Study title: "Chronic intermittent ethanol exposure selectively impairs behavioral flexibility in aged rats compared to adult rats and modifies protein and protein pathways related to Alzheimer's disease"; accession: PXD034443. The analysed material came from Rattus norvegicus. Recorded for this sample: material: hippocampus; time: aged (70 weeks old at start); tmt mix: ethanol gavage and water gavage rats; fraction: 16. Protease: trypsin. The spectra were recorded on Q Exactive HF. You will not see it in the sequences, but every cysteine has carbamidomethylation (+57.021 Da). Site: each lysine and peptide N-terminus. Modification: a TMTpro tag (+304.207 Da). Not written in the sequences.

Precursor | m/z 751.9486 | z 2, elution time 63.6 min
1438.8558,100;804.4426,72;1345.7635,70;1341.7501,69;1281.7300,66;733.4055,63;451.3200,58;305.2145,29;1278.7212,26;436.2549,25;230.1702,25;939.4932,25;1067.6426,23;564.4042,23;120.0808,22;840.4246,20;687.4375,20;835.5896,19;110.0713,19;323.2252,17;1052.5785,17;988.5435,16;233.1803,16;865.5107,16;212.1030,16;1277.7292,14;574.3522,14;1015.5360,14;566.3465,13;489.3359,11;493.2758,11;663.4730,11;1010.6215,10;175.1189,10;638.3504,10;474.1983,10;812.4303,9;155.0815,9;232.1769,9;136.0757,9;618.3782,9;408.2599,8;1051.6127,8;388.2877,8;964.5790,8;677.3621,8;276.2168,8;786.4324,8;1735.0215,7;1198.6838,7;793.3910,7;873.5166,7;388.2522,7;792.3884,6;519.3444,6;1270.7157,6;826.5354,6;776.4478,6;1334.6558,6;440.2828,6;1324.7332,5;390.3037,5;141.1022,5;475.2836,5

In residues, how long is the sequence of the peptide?
Peptide length = 8 residues.

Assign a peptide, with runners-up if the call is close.
MGPSYVLK, confident, 99%

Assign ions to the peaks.
y1+ 451.3200
tag ion 305.2145
b1+ 436.2549
b6+ 939.4932
y7+ 1067.6426
y2+ 564.4042
b5+ 840.4246
b7+ 1052.5785
b2+ 493.2758
y3+ 663.4730
y6+ 1010.6215
a5+ 812.4303
Imm-Y 136.0757
a1+ 408.2599
b4+ 677.3621
y4+ 826.5354

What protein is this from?
Ubiquitin carboxyl-terminal hydrolase (Usp20, A6JU13), residues 418 to 425.

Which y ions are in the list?
y1, y2, y3, y4, y6 and y7.

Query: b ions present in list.
b1, b2, b4, b5, b6 and b7.

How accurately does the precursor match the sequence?
theoretical_mz=751.9485; error=+0.2 ppm.